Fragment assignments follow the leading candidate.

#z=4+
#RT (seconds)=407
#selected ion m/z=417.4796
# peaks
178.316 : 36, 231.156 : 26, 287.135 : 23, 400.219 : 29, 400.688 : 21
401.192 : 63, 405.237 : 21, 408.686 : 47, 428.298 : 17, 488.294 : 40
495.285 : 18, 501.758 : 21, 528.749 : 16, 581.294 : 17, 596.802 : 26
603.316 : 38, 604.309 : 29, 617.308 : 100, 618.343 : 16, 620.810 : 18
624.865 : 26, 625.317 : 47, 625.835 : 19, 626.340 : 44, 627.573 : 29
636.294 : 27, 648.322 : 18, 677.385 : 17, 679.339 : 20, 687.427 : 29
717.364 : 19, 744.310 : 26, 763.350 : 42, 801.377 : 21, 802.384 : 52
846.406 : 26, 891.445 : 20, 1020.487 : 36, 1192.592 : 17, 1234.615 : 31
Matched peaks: z12++ = 620.810, c4 = 428.298, y13-H2O++ = 648.322
Top hit: KKPGASVKVSC[Carbamidomethyl]KASGY (low, 60%); or another sequence or form (low, 40%)

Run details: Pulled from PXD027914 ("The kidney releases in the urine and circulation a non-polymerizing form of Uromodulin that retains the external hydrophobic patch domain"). Sample source (organism): Homo sapiens. Sample conditions: method: Orbitrap Fusion Lumos, chymotrypsin digest, EThcD. Protein cleavage by chymotrypsin. Note that fragmentation was by EThcD.